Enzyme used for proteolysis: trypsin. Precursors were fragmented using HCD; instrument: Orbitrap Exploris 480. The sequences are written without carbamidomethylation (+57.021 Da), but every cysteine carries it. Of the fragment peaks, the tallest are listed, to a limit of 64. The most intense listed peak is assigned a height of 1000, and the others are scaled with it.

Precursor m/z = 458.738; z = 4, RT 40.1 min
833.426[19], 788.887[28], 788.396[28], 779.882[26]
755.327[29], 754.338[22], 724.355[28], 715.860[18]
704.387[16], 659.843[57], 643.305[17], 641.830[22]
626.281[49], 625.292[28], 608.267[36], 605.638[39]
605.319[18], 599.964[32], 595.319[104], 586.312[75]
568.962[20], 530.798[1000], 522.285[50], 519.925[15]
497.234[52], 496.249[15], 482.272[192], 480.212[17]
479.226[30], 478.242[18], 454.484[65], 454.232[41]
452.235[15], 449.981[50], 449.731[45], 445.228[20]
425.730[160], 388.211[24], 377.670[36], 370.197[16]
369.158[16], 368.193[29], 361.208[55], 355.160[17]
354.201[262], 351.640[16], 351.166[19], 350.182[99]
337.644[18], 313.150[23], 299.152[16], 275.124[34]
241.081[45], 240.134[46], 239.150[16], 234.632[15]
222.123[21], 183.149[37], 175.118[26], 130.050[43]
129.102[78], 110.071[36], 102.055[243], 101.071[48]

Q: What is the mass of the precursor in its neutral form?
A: Subtract 1.00728 from the m/z and multiply the result by 4: 1830.923 Da.

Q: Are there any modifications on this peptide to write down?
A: No.

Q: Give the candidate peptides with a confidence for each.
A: QKQEEEPLEVQRYR [0.99]

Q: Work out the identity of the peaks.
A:
- 175.118: y1 +R
- 361.208: y5++
- 425.730: y6++ +E
- 482.272: y7++ +L
- 530.798: y8++ +P
- 354.201: y8+++
- 595.319: y9++ +E
- 659.843: y10++ +E
- 724.355: y11++ +E
- 788.396: y12++ +Q
- 643.305: b5
- 605.319: y4-NH3
- 704.387: y5-NH3
- 833.426: y6-NH3
- 522.285: y8-NH3++
- 586.312: y9-H2O++
- 779.882: y12-NH3++
- 239.150: b2-H2O
- 240.134: b2-NH3
- 368.193: b3-NH3
- 496.249: b4-H2O
- 497.234: b4-NH3
- 625.292: b5-H2O
- 626.281: b5-NH3
- 313.150: b5-H2O++
- 754.338: b6-H2O
- 755.327: b6-NH3
- 377.670: b6-H2O++
- 101.071: a1
- 454.232: p-H2O++++
- 454.484: p-NH3++++
- 102.055: imm E